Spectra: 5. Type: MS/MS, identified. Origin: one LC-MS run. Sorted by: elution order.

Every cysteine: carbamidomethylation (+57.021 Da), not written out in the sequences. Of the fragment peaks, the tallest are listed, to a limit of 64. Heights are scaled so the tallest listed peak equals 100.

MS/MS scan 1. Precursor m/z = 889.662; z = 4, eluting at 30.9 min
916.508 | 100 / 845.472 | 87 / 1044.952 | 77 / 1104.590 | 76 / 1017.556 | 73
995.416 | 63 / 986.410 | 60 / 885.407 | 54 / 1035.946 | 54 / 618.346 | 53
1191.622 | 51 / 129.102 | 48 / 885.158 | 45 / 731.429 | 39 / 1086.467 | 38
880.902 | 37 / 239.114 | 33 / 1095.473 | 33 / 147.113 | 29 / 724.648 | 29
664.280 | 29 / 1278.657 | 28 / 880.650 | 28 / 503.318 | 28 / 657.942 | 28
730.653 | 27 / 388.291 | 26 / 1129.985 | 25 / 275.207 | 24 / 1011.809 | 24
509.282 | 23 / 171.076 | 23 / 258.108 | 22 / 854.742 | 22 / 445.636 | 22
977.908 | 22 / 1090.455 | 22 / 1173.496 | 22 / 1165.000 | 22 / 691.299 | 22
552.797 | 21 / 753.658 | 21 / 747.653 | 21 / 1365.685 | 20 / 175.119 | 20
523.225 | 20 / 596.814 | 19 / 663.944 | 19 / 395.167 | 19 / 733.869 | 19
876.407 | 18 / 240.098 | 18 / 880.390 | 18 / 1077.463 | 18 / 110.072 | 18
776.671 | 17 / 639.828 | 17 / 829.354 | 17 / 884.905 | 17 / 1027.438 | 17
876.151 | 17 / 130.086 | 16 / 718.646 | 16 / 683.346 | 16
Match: EQHQHSDLDSNQTHSSGTVTSSSSTANIDDLKK via the M+1 peak
Estimated confidence: fairly high
PTMs: none
Elemental formula: C142H228N46O61
Observed mass: 3554.619 Da (M+1 peak)
Peak annotations:
916.508 | 100 (y8) / 845.472 | 87 (y7) / 1044.952 | 77 (b19^2+) / 1104.590 | 76 (y10) / 1017.556 | 73 (y9)
995.416 | 63 (b18^2+) / 986.410 | 60 (b18-18^2+) / 885.407 | 54 (precursor-17^4+ isotope) / 1035.946 | 54 (b19-18^2+) / 618.346 | 53 (y5)
1191.622 | 51 (y11) / 129.102 | 48 (y1-18) / 885.158 | 45 (precursor-17^4+) / 731.429 | 39 (y6) / 1086.467 | 38 (b20-18^2+)
880.902 | 37 (unassigned) / 239.114 | 33 (internal TH) / 1095.473 | 33 (b20^2+) / 147.113 | 29 (y1) / 724.648 | 29 (unassigned)
664.280 | 29 (b18^3+ isotope) / 1278.657 | 28 (y12) / 880.650 | 28 (unassigned) / 503.318 | 28 (y4) / 657.942 | 28 (unassigned)
730.653 | 27 (b20^3+) / 388.291 | 26 (y3) / 1129.985 | 25 (b21-18^2+) / 275.207 | 24 (y2) / 1011.809 | 24 (unassigned)
509.282 | 23 (y9^2+) / 171.076 | 23 (unassigned) / 258.108 | 22 (b2) / 854.742 | 22 (unassigned) / 445.636 | 22 (unassigned)
977.908 | 22 (unassigned) / 1090.455 | 22 (b9) / 1173.496 | 22 (b22-18^2+) / 1165.000 | 22 (unassigned) / 691.299 | 22 (unassigned)
552.797 | 21 (y10^2+) / 753.658 | 21 (unassigned) / 747.653 | 21 (unassigned) / 1365.685 | 20 (y13) / 175.119 | 20 (unassigned)
523.225 | 20 (b4) / 596.814 | 19 (unassigned) / 663.944 | 19 (b18^3+) / 395.167 | 19 (b3) / 733.869 | 19 (y14^2+)
876.407 | 18 (unassigned) / 240.098 | 18 (b2-18) / 880.390 | 18 (unassigned) / 1077.463 | 18 (unassigned) / 110.072 | 18 (immonium H)
776.671 | 17 (unassigned) / 639.828 | 17 (y12^2+) / 829.354 | 17 (b14^2+) / 884.905 | 17 (precursor-18^4+) / 1027.438 | 17 (unassigned)
876.151 | 17 (unassigned) / 130.086 | 16 (y1-17) / 718.646 | 16 (unassigned) / 683.346 | 16 (y13^2+)

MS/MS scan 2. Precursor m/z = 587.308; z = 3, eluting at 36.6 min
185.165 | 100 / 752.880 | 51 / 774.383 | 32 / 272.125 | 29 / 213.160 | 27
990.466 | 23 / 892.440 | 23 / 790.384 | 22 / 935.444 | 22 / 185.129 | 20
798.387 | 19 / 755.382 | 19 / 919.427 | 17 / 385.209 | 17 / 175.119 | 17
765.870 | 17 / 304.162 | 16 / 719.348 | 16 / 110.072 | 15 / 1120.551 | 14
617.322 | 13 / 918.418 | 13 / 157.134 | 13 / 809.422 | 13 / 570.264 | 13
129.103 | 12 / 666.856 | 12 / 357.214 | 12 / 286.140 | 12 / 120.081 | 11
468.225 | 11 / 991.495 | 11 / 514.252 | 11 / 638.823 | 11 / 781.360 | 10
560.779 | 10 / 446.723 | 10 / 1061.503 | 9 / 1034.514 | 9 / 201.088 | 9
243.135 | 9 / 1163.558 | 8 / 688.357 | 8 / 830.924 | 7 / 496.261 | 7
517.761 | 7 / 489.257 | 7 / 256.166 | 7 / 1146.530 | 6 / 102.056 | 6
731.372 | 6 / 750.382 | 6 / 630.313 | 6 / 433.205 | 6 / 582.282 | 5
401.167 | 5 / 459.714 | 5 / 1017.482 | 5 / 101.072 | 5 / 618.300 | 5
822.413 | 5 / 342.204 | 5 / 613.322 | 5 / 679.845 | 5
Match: (carb)-VLGDVIEVHGKHEER
Estimated confidence: fairly high
PTMs: carbamylation on the N-terminus
Elemental formula: C75H122N24O25
Observed mass: 1758.902 Da
Peak annotations:
185.165 | 100 (unassigned) / 752.880 | 51 (y13^2+) / 774.383 | 32 (unassigned) / 272.125 | 29 (internal GDV) / 213.160 | 27 (unassigned)
990.466 | 23 (unassigned) / 892.440 | 23 (y7) / 790.384 | 22 (unassigned) / 935.444 | 22 (unassigned) / 185.129 | 20 (unassigned)
798.387 | 19 (unassigned) / 755.382 | 19 (y6) / 919.427 | 17 (unassigned) / 385.209 | 17 (internal LGDV) / 175.119 | 17 (y1)
765.870 | 17 (unassigned) / 304.162 | 16 (y2) / 719.348 | 16 (unassigned) / 110.072 | 15 (immonium H) / 1120.551 | 14 (y9)
617.322 | 13 (y10^2+) / 918.418 | 13 (unassigned) / 157.134 | 13 (unassigned) / 809.422 | 13 (y14^2+) / 570.264 | 13 (y4)
129.103 | 12 (unassigned) / 666.856 | 12 (y11^2+) / 357.214 | 12 (unassigned) / 286.140 | 12 (internal LGD) / 120.081 | 11 (unassigned)
468.225 | 11 (unassigned) / 991.495 | 11 (unassigned) / 514.252 | 11 (unassigned) / 638.823 | 11 (unassigned) / 781.360 | 10 (unassigned)
560.779 | 10 (y9^2+) / 446.723 | 10 (y7^2+) / 1061.503 | 9 (unassigned) / 1034.514 | 9 (unassigned) / 201.088 | 9 (unassigned)
243.135 | 9 (unassigned) / 1163.558 | 8 (unassigned) / 688.357 | 8 (unassigned) / 830.924 | 7 (unassigned) / 496.261 | 7 (y8^2+)
517.761 | 7 (unassigned) / 489.257 | 7 (unassigned) / 256.166 | 7 (b2) / 1146.530 | 6 (unassigned) / 102.056 | 6 (immonium E)
731.372 | 6 (unassigned) / 750.382 | 6 (unassigned) / 630.313 | 6 (unassigned) / 433.205 | 6 (y3) / 582.282 | 5 (unassigned)
401.167 | 5 (unassigned) / 459.714 | 5 (unassigned) / 1017.482 | 5 (unassigned) / 101.072 | 5 (unassigned) / 618.300 | 5 (unassigned)
822.413 | 5 (unassigned) / 342.204 | 5 (internal VIE) / 613.322 | 5 (unassigned) / 679.845 | 5 (unassigned)

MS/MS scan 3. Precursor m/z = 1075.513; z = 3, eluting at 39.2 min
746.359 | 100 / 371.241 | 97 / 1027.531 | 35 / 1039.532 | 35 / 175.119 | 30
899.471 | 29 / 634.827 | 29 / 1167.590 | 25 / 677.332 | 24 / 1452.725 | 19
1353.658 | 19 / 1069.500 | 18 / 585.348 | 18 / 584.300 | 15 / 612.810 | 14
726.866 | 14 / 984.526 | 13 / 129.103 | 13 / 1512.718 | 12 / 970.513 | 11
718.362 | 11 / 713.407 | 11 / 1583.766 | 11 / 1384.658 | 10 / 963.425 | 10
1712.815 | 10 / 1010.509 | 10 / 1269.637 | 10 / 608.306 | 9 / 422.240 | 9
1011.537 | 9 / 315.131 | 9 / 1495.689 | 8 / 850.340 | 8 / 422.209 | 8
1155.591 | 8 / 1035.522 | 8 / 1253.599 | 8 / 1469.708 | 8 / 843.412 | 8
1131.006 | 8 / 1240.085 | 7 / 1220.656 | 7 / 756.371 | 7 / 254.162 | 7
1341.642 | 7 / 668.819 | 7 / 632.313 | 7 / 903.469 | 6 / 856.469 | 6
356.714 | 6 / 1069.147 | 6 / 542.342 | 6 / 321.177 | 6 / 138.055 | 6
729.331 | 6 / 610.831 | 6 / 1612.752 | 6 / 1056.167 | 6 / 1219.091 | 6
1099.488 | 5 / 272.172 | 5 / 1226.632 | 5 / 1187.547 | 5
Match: RPQYSNPPVQGEVMEGADNQGAGEQGR(cit)PVR
Estimated confidence: high
PTMs: citrullination on R27
Elemental formula: C133H210N44O48S
Observed mass: 3223.517 Da
Peak annotations:
746.359 | 100 (b6) / 371.241 | 97 (y3) / 1027.531 | 35 (y10) / 1039.532 | 35 (b9) / 175.119 | 30 (y1)
899.471 | 29 (y8) / 634.827 | 29 (unassigned) / 1167.590 | 25 (b10) / 677.332 | 24 (b12^2+) / 1452.725 | 19 (b13)
1353.658 | 19 (b12) / 1069.500 | 18 (precursor-18^3+) / 585.348 | 18 (y5) / 584.300 | 15 (b10^2+) / 612.810 | 14 (b11^2+)
726.866 | 14 (b13^2+) / 984.526 | 13 (unassigned) / 129.103 | 13 (unassigned) / 1512.718 | 12 (y15) / 970.513 | 11 (y9)
718.362 | 11 (a6) / 713.407 | 11 (y6) / 1583.766 | 11 (b14) / 1384.658 | 10 (y13) / 963.425 | 10 (unassigned)
1712.815 | 10 (b15) / 1010.509 | 10 (y10-17) / 1269.637 | 10 (y12) / 608.306 | 9 (internal PPVQGE) / 422.240 | 9 (internal PPVQ)
1011.537 | 9 (a9) / 315.131 | 9 (internal QGE) / 1495.689 | 8 (y15-17) / 850.340 | 8 (unassigned) / 422.209 | 8 (b7^2+)
1155.591 | 8 (y11) / 1035.522 | 8 (unassigned) / 1253.599 | 8 (unassigned) / 1469.708 | 8 (unassigned) / 843.412 | 8 (b7)
1131.006 | 8 (unassigned) / 1240.085 | 7 (y24^2+) / 1220.656 | 7 (unassigned) / 756.371 | 7 (unassigned) / 254.162 | 7 (b2)
1341.642 | 7 (unassigned) / 668.819 | 7 (b12-17^2+) / 632.313 | 7 (b5) / 903.469 | 6 (unassigned) / 856.469 | 6 (unassigned)
356.714 | 6 (unassigned) / 1069.147 | 6 (unassigned) / 542.342 | 6 (unassigned) / 321.177 | 6 (unassigned) / 138.055 | 6 (unassigned)
729.331 | 6 (b6-17) / 610.831 | 6 (unassigned) / 1612.752 | 6 (unassigned) / 1056.167 | 6 (unassigned) / 1219.091 | 6 (unassigned)
1099.488 | 5 (unassigned) / 272.172 | 5 (unassigned) / 1226.632 | 5 (unassigned) / 1187.547 | 5 (unassigned)

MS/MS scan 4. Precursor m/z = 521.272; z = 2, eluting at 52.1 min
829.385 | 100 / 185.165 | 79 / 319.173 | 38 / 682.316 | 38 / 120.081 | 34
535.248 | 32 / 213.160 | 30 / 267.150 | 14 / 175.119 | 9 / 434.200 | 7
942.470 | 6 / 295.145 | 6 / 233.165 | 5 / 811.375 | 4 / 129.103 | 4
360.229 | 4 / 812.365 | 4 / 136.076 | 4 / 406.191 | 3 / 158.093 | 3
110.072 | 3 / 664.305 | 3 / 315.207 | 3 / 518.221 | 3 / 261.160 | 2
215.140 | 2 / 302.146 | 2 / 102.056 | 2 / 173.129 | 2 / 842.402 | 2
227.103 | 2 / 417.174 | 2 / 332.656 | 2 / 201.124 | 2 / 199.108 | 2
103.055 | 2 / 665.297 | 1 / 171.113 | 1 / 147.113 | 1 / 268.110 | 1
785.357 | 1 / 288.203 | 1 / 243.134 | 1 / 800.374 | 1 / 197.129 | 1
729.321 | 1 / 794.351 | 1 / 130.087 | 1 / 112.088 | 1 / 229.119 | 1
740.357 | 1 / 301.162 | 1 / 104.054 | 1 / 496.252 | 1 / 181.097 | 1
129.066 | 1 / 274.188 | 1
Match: VIFFTDGSR
Estimated confidence: high
PTMs: none
Elemental formula: C48H72N12O14
Observed mass: 1040.529 Da
Peak annotations:
829.385 | 100 (y7) / 185.165 | 79 (a2) / 319.173 | 38 (y3) / 682.316 | 38 (y6) / 120.081 | 34 (immonium F)
535.248 | 32 (y5) / 213.160 | 30 (b2) / 267.150 | 14 (internal FF-28) / 175.119 | 9 (y1) / 434.200 | 7 (y4)
942.470 | 6 (y8) / 295.145 | 6 (internal FF) / 233.165 | 5 (internal IF-28) / 811.375 | 4 (y7-18) / 129.103 | 4 (unassigned)
360.229 | 4 (b3) / 812.365 | 4 (y7-17) / 136.076 | 4 (unassigned) / 406.191 | 3 (y7-18^2+) / 158.093 | 3 (y1-17)
110.072 | 3 (unassigned) / 664.305 | 3 (y6-18) / 315.207 | 3 (unassigned) / 518.221 | 3 (y5-17) / 261.160 | 2 (internal IF)
215.140 | 2 (unassigned) / 302.146 | 2 (y3-17) / 102.056 | 2 (unassigned) / 173.129 | 2 (unassigned) / 842.402 | 2 (unassigned)
227.103 | 2 (unassigned) / 417.174 | 2 (y4-17) / 332.656 | 2 (y6-18^2+) / 201.124 | 2 (unassigned) / 199.108 | 2 (unassigned)
103.055 | 2 (unassigned) / 665.297 | 1 (unassigned) / 171.113 | 1 (unassigned) / 147.113 | 1 (unassigned) / 268.110 | 1 (unassigned)
785.357 | 1 (unassigned) / 288.203 | 1 (unassigned) / 243.134 | 1 (unassigned) / 800.374 | 1 (unassigned) / 197.129 | 1 (unassigned)
729.321 | 1 (unassigned) / 794.351 | 1 (unassigned) / 130.087 | 1 (unassigned) / 112.088 | 1 (immonium R-17) / 229.119 | 1 (unassigned)
740.357 | 1 (unassigned) / 301.162 | 1 (y3-18) / 104.054 | 1 (unassigned) / 496.252 | 1 (unassigned) / 181.097 | 1 (unassigned)
129.066 | 1 (unassigned) / 274.188 | 1 (unassigned)

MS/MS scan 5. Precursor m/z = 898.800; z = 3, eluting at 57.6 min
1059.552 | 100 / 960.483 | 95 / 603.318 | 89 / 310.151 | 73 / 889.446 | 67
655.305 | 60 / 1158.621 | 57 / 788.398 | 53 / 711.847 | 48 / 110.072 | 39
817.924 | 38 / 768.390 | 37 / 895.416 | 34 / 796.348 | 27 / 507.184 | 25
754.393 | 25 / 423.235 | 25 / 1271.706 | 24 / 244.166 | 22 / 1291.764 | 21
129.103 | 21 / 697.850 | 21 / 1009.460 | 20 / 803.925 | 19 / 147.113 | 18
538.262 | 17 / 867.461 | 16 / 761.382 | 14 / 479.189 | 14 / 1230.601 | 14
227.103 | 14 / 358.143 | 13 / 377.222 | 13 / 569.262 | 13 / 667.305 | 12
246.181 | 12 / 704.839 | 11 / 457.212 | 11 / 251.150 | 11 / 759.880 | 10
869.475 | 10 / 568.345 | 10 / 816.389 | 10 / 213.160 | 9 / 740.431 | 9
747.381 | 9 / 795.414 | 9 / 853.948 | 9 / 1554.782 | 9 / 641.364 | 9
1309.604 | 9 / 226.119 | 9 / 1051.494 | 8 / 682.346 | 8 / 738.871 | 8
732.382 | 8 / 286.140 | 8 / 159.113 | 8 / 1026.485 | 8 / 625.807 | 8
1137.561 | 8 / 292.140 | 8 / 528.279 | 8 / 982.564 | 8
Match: TAHLDEEVNKGDILVVATGQPEMVK via the M+1 peak
Estimated confidence: fairly high
PTMs: none
Elemental formula: C116H193N31O40S
Observed mass: 2693.378 Da (M+1 peak)
Peak annotations:
1059.552 | 100 (y10) / 960.483 | 95 (y9) / 603.318 | 89 (y5) / 310.151 | 73 (b3) / 889.446 | 67 (y8)
655.305 | 60 (b12^2+) / 1158.621 | 57 (y11) / 788.398 | 53 (y7) / 711.847 | 48 (b13^2+) / 110.072 | 39 (immonium H)
817.924 | 38 (b15^2+) / 768.390 | 37 (b14^2+) / 895.416 | 34 (b8) / 796.348 | 27 (b7) / 507.184 | 25 (unassigned)
754.393 | 25 (unassigned) / 423.235 | 25 (b4) / 1271.706 | 24 (y12) / 244.166 | 22 (unassigned) / 1291.764 | 21 (unassigned)
129.103 | 21 (y1-18) / 697.850 | 21 (unassigned) / 1009.460 | 20 (b9) / 803.925 | 19 (unassigned) / 147.113 | 18 (y1)
538.262 | 17 (b5) / 867.461 | 16 (b16^2+) / 761.382 | 14 (unassigned) / 479.189 | 14 (unassigned) / 1230.601 | 14 (unassigned)
227.103 | 14 (internal PE) / 358.143 | 13 (internal PEM) / 377.222 | 13 (y3) / 569.262 | 13 (unassigned) / 667.305 | 12 (b6)
246.181 | 12 (y2) / 704.839 | 11 (unassigned) / 457.212 | 11 (internal PEMV) / 251.150 | 11 (internal HL) / 759.880 | 10 (b14-17^2+)
869.475 | 10 (unassigned) / 568.345 | 10 (unassigned) / 816.389 | 10 (unassigned) / 213.160 | 9 (internal LV) / 740.431 | 9 (unassigned)
747.381 | 9 (unassigned) / 795.414 | 9 (y22^3+) / 853.948 | 9 (unassigned) / 1554.782 | 9 (unassigned) / 641.364 | 9 (unassigned)
1309.604 | 9 (b12) / 226.119 | 9 (internal QP) / 1051.494 | 8 (unassigned) / 682.346 | 8 (unassigned) / 738.871 | 8 (unassigned)
732.382 | 8 (unassigned) / 286.140 | 8 (internal GDI) / 159.113 | 8 (unassigned) / 1026.485 | 8 (unassigned) / 625.807 | 8 (unassigned)
1137.561 | 8 (b10) / 292.140 | 8 (b3-18) / 528.279 | 8 (unassigned) / 982.564 | 8 (unassigned)

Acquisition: The sample analysed here came from Homo sapiens. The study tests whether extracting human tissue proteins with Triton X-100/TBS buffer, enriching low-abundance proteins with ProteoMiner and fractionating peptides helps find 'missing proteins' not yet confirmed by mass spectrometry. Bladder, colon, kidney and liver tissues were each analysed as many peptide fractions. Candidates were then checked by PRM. Sample details: material: kidney tissue; method: LC-MS/MS, Q Exactive HF. Digestion: trypsin. Frag. method: HCD.